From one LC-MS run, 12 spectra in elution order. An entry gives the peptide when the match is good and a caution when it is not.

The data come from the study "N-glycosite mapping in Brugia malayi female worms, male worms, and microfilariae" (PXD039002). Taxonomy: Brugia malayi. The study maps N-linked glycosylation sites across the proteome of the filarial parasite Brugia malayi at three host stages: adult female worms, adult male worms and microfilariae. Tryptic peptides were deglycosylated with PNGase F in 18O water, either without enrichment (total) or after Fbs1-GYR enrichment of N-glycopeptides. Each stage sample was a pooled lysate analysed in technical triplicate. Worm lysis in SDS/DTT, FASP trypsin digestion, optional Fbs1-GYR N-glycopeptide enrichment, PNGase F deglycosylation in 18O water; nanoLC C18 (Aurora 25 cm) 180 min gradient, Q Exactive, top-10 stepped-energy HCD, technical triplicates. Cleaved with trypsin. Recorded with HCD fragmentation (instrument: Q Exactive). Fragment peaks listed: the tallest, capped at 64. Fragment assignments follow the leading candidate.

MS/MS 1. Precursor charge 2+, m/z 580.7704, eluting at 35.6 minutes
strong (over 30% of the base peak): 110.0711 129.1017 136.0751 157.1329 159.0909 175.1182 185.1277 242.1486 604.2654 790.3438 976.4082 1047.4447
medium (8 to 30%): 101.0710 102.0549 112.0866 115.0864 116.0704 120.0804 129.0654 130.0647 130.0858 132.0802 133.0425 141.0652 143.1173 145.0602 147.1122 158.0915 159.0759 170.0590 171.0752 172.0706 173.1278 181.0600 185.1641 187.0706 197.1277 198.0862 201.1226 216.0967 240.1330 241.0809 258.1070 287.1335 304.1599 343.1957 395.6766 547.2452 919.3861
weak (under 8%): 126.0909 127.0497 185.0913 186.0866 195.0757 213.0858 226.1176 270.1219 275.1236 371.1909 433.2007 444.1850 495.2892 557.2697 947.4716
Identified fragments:
mz,ion
175.1182,y1
304.1599,y2
433.2007,y3
547.2452,y4
604.2654,y5
790.3438,y6
395.6766,y6^2
919.3861,y7
976.4082,y8
1047.4447,y9
185.1277,b2
242.1486,b3
371.1909,b4
557.2697,b5
158.0915,y1-17
287.1335,y2-17
157.1329,a2
343.1957,a4
101.0710,internal AG-28
129.0654,internal AG
159.0759,internal GE-28
172.0706,internal GN
187.0706,internal GE
258.1070,internal AGE
444.1850,internal AGEW
102.0549,immonium E
112.0866,immonium R-17
159.0909,immonium W
Shortlist:
  IAGEWGNEER (0.99)
Elemental formula: C49H73N15O18; Precursor mass error: +0.4 ppm; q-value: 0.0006; Observed mass: 1159.526 Da

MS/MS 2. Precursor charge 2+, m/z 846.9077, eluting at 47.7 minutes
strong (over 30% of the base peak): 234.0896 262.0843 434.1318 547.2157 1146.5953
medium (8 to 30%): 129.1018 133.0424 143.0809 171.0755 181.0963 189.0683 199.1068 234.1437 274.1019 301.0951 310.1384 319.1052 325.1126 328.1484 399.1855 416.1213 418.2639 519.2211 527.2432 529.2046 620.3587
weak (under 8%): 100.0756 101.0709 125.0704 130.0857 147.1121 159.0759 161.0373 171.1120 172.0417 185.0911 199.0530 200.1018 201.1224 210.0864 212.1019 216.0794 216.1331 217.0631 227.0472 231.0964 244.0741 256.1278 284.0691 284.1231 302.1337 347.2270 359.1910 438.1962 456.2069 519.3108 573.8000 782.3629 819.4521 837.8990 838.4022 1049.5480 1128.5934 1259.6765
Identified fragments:
mz,ion
147.1121,y1
234.1437,y2
347.2270,y3
418.2639,y4
519.3108,y5
620.3587,y6
819.4521,y8
1049.5480,y10
1146.5953,y11
573.8000,y11^2
1259.6765,y12
262.0843,b2
319.1052,b3
434.1318,b4
547.2157,b5
129.1018,y1-18
130.0857,y1-17
216.1331,y2-18
1128.5934,y11-18
244.0741,b2-18
301.0951,b3-18
416.1213,b4-18
529.2046,b5-18
133.0424,a1
234.0896,a2
519.2211,a5
837.8990,p-18^2
159.0759,internal TG
171.1120,internal PT-28
181.0963,internal PT-18
199.1068,internal PT
200.1018,internal AQ
201.1224,internal IS
231.0964,internal TE
274.1019,internal TGD
284.1231,internal TEA-18
302.1337,internal TEA
310.1384,internal PTE-18
328.1484,internal PTE
399.1855,internal PTEA
527.2432,internal PTEAQ
101.0709,immonium Q
838.4022,p-18^2 13C
Shortlist:
  C(cam)TGDIPTEAQTTAISK (0.99)
Elemental formula: C69H117N19O28S; Precursor mass error: -1.6 ppm; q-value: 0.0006; Protein: Citrate synthase (bma-cts-1, A0A0H5S3C9); Observed mass: 1691.801 Da

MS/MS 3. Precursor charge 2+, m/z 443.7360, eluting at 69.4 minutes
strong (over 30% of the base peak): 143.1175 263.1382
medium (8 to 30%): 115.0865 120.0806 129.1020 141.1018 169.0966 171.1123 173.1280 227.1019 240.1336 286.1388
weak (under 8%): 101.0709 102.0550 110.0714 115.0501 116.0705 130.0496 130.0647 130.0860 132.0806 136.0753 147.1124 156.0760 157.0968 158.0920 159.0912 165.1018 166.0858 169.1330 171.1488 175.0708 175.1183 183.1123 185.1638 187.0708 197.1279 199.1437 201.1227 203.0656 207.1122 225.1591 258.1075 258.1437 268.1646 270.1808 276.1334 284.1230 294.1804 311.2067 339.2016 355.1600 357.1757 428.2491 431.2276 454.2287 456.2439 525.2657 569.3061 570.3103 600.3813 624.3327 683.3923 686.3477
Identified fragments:
mz,ion
166.0858,y1
263.1382,y2
431.2276,y4
171.1123,b2
270.1808,b3
456.2439,b5
624.3327,b7
143.1175,a2
428.2491,a5
129.1020,internal VG-28
141.1018,internal PA-28
157.0968,internal VG
169.0966,internal PA
171.1488,internal VV-28
187.0708,internal GE
199.1437,internal VV
227.1019,internal EP
284.1230,internal GEP
286.1388,internal VGE
355.1600,internal GEPA
102.0550,immonium E
120.0806,immonium F
Shortlist:
  AVVGEPAPF (0.95)
Elemental formula: C42H63N9O12; Precursor mass error: -2.4 ppm; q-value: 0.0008; Observed mass: 885.457 Da

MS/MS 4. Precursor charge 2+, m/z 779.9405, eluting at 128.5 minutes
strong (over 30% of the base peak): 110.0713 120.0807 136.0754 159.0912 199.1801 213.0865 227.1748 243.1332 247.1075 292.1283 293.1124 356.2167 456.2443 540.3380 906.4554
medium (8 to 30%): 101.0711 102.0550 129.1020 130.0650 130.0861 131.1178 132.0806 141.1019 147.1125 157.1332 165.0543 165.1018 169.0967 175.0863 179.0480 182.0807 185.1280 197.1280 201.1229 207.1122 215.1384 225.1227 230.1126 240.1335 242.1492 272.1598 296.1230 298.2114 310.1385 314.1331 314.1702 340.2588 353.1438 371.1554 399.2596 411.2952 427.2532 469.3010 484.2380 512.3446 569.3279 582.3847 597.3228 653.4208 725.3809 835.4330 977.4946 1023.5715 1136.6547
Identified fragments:
mz,ion
182.0807,y1
310.1385,y2
906.4554,y8
977.4946,y9
227.1748,b2
340.2588,b3
469.3010,b4
582.3847,b5
653.4208,b6
1023.5715,b10
1136.6547,b11
292.1283,y2-18
293.1124,y2-17
199.1801,a2
272.1598,internal TGL
296.1230,internal PDT-18
314.1331,internal PDT
314.1702,internal ELA
356.2167,internal ILE
371.1554,internal PDTG
427.2532,internal LELA
484.2380,internal PDTGL
597.3228,internal PDTGLL
101.0711,immonium Q
102.0550,immonium E
136.0754,immonium Y
Shortlist:
  IILELAPDTGLLQY (0.99)
Elemental formula: C73H119N15O22; Precursor mass error: +0.7 ppm; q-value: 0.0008; Protein: Isochorismatase domain-containing protein 1 (Bma-marb-1, A0A4E9FQW5); Observed mass: 1557.866 Da

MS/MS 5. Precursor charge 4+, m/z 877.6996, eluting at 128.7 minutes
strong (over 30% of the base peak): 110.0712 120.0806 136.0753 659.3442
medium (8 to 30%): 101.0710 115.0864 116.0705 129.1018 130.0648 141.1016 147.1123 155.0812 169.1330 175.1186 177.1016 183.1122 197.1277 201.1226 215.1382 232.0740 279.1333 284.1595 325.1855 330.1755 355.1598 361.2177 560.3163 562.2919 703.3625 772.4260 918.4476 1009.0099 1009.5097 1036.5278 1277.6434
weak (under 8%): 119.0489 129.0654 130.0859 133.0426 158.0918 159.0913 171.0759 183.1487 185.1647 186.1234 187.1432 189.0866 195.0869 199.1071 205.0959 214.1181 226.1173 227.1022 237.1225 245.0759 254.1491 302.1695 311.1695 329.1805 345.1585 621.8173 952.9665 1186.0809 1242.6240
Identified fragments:
mz,ion
175.1186,y1
361.2177,y3
562.2919,y6
659.3442,y7
330.1755,y7^2
772.4260,y8
1036.5278,y10
189.0866,b2
302.1695,b3
1009.0099,b19^2
1186.0809,b22^2
158.0918,y1-17
171.0759,b2-18
284.1595,b3-18
1277.6434,b24-17^2
155.0812,internal PG
183.1122,internal VT-18
186.1234,internal NV-28
187.1432,internal TL-28
195.0869,internal HG
197.1277,internal TL-18
199.1071,internal PE-28
201.1226,internal VT
214.1181,internal NV
215.1382,internal TL
227.1022,internal PE
232.0740,internal AC(cam)
311.1695,internal TIN-18
329.1805,internal TIN
355.1598,internal PEQ
101.0710,immonium Q
110.0712,immonium H
133.0426,immonium C(cam)
136.0753,immonium Y
1009.5097,b19^2 13C
Shortlist:
  STLVTINVHEAC(cam)VDGIHGIPEQVTYIPGSGSVR as its M+2 isotope (0.85)
Elemental formula: C152H245N43O50S; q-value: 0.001; Observed mass: 3506.769 Da (M+2 peak)

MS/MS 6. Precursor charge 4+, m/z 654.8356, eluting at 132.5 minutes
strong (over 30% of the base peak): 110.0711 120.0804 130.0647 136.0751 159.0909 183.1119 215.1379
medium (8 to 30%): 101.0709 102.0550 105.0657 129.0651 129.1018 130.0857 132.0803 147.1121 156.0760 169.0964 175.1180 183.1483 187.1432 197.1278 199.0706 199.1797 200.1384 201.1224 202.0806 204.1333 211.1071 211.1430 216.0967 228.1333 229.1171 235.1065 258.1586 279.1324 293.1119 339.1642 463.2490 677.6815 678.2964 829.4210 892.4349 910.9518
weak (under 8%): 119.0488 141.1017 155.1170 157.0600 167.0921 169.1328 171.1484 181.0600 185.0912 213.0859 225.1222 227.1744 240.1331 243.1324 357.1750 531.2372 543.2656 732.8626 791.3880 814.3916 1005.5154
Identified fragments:
mz,ion
147.1121,y1
204.1333,y2
463.2490,y5
829.4210,y16^2
910.9518,y17^2
677.6815,y19^3
243.1324,b2
357.1750,b3
129.1018,y1-18
130.0857,y1-17
225.1222,b2-18
339.1642,b3-18
102.0550,a1
215.1379,a2
216.0967,internal GTG
110.0711,immonium H
136.0751,immonium Y
Shortlist:
  ELNLDPIYGVNTHLHADHITGTGK as its M+1 isotope (0.90)
Elemental formula: C115H179N33O37; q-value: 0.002; Protein: Persulfide dioxygenase ETHE1, mitochondrial (bma-ethe-1, A0A0K0J6E1); Observed mass: 2615.313 Da (M+1 peak)

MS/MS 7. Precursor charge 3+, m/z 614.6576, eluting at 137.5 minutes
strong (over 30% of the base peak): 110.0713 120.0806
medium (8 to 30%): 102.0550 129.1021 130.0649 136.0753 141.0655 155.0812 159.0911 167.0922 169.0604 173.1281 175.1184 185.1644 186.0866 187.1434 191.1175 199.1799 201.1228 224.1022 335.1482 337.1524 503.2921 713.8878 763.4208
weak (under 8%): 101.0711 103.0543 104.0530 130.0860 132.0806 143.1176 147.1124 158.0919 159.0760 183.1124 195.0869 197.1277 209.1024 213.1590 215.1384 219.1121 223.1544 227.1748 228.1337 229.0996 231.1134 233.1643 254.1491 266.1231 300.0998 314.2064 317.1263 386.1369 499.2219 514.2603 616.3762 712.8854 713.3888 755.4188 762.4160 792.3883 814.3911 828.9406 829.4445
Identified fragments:
mz,ion
175.1184,y1
335.1482,y2
712.8854,y13^2
762.4160,y14^2
186.0866,b2
317.1263,b3
169.0604,b2-17
300.0998,b3-17
158.0919,a2
228.1337,internal GAV
266.1231,internal AHG
314.2064,internal SLL
104.0530,immonium M
110.0713,immonium H
713.3888,y13^2 13C
713.8878,y13^2 13C2
Shortlist:
  ANMVSLLLAHGAVIDC(cam)R as its M+2 isotope (0.55)
Observed mass: 1840.951 Da (M+2 peak)

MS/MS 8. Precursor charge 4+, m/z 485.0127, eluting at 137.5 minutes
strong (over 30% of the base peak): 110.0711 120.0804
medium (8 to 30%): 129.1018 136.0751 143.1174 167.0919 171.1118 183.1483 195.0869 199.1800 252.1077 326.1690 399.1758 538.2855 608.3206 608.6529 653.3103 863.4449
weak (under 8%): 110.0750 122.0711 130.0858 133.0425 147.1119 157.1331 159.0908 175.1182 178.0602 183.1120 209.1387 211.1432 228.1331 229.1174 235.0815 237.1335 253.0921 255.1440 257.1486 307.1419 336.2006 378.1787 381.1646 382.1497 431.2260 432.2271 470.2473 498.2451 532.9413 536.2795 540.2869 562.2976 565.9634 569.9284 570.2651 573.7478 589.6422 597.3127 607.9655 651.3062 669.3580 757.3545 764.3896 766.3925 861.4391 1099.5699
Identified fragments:
mz,ion
175.1182,y1
536.2795,y4
651.3062,y5
764.3896,y6
861.4391,y7
431.2260,y7^2
171.1118,b2
255.1440,y2-17
540.2869,y9-18^2
143.1174,a2
228.1331,internal GAV
326.1690,internal PLD
336.2006,internal HVV
399.1758,internal FNH
498.2451,internal VFNH
110.0711,immonium H
120.0804,immonium F
136.0751,immonium Y
Shortlist:
  LGAVFNHVVHPLDYTPR as its M+2 isotope (0.90)
Elemental formula: C90H135N25O23; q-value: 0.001; Protein: Bm4766 (bma-teg-4, A0A0J9Y9F1); Observed mass: 1936.022 Da (M+2 peak)

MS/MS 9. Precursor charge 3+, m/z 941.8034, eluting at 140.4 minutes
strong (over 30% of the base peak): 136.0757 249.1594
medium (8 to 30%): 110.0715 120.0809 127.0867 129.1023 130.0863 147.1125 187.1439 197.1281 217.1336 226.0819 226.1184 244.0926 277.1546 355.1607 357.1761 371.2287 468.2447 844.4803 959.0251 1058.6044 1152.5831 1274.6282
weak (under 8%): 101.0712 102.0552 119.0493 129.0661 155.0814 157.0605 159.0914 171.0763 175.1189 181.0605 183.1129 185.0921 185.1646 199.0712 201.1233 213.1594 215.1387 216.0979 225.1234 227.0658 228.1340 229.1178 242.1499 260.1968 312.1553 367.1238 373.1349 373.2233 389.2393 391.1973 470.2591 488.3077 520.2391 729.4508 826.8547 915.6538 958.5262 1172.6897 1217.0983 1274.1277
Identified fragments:
mz,ion
147.1125,y1
260.1968,y2
389.2393,y3
488.3077,y4
729.4508,y6
844.4803,y7
1058.6044,y9
958.5262,y16^2
1152.5831,y20^2
1217.0983,y21^2
1274.1277,y22^2
277.1546,b2
391.1973,b3
520.2391,b4
826.8547,b14^2
129.1023,y1-18
130.0863,y1-17
371.2287,y3-18
249.1594,a2
185.1646,internal LV-28
187.1439,internal LT-28
197.1281,internal LT-18
201.1233,internal ID-28
213.1594,internal LV
215.1387,internal LT
216.0979,internal NE-28
226.0819,internal NE-18
228.1340,internal IN
229.1178,internal ID
242.1499,internal QL
244.0926,internal NE
357.1761,internal INE
373.1349,internal NEE
373.2233,internal PFK
470.2591,internal IDQL
101.0712,immonium Q
102.0552,immonium E
120.0809,immonium F
136.0757,immonium Y
959.0251,y16^2 13C
1274.6282,y22^2 13C
Shortlist:
  YINEN(deam)GTDPFKNEELTIDQLVEIK (0.80)
  YINENGTDPFKN(deam)EELTIDQLVEIK (0.10)
Localization is not certain.
Protein: Pre-mRNA-processing factor 19 (bma-prp-19, A0A0K0IYL2); Observed mass: 2822.388 Da

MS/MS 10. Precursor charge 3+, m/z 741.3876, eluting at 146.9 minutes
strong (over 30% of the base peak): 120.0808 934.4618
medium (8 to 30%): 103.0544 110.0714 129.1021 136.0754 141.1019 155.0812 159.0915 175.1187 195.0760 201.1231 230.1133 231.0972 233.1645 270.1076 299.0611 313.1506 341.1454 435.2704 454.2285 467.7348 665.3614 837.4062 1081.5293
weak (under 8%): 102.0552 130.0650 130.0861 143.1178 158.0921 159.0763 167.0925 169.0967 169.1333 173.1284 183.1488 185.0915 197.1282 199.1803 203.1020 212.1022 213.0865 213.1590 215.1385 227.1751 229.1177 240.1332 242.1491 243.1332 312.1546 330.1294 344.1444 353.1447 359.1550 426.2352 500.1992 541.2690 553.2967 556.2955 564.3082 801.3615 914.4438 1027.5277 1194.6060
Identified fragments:
mz,ion
175.1187,y1
435.2704,y3
564.3082,y4
665.3614,y5
837.4062,y7
934.4618,y8
467.7348,y8^2
1081.5293,y9
541.2690,y9^2
1194.6060,y10
231.0972,b2
359.1550,b4
801.3615,b8
914.4438,b9
1027.5277,b10
158.0921,y1-17
213.0865,b2-18
270.1076,b3-18
341.1454,b4-18
454.2285,b5-18
553.2967,b6-18
102.0552,a1
203.1020,a2
155.0812,internal PG
159.0763,internal TG
199.1803,internal LI-28
201.1231,internal DL-28
212.1022,internal TGA-18
213.1590,internal IV
227.1751,internal LI
229.1177,internal DL
230.1133,internal TGA
242.1491,internal GAI
330.1294,internal VDD
344.1444,internal DDL
500.1992,internal PGDTE
120.0808,immonium F
Shortlist:
  ETGAIVDDLIIFPGDTEFLR as its M+1 isotope (0.99)
Elemental formula: C101H157N23O33; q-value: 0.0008; Observed mass: 2221.141 Da (M+1 peak)

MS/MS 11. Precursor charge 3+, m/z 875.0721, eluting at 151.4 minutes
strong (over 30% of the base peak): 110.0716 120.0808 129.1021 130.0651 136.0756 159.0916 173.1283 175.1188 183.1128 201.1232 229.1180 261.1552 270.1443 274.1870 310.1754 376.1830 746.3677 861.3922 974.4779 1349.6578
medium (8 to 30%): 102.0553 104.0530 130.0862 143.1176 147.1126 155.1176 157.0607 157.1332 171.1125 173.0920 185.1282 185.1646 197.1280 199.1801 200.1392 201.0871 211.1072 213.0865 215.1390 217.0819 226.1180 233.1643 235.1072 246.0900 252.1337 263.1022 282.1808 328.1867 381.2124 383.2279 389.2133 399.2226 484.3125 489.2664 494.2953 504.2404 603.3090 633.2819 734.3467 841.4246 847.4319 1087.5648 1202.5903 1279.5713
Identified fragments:
mz,ion
147.1126,y1
261.1552,y2
376.1830,y3
489.2664,y4
603.3090,y5
734.3467,y6
847.4319,y7
1279.5713,y11
229.1180,b2
328.1867,b3
399.2226,b4
841.4246,b8
129.1021,y1-18
130.0862,y1-17
211.1072,b2-18
310.1754,b3-18
381.2124,b4-18
494.2953,b5-18
102.0553,a1
201.1232,a2
104.0530,immonium M
159.0916,immonium W
Shortlist:
  EVVALAEEWANMTDSEIMNIDNK as its M+1 isotope (0.80)
  EVVALAEEWAN(deam)MTDSEIMNIDNK (0.15)
The 1 Da shift has two readings: isotope or deamidation.
Observed mass: 2622.194 Da (M+1 peak)

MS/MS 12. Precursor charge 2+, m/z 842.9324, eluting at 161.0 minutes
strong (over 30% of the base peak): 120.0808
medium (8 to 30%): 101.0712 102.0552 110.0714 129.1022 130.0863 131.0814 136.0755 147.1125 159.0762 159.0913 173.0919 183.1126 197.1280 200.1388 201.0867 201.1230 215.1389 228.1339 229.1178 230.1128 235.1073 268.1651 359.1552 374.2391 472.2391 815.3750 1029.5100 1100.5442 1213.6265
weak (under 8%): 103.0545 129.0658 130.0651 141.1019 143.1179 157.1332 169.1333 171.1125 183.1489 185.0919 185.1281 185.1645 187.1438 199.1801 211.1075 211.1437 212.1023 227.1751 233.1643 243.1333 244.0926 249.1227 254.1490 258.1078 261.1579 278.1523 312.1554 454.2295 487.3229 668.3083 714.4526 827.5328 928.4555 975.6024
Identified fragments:
mz,ion
147.1125,y1
278.1523,y2
668.3083,y5
815.3750,y6
928.4555,y7
1029.5100,y8
1100.5442,y9
1213.6265,y10
159.0762,b2
230.1128,b3
359.1552,b4
472.2391,b5
129.1022,y1-18
130.0863,y1-17
212.1023,b3-18
454.2295,b5-18
131.0814,a2
102.0552,immonium E
120.0808,immonium F
Shortlist:
  SAAEIIATLFFNEMK (0.99)
Elemental formula: C77H121N17O23S; Precursor mass error: -2.3 ppm; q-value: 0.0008; Protein: Transketolase (bma-tkt-1, A0A0K0IYT1); Observed mass: 1683.850 Da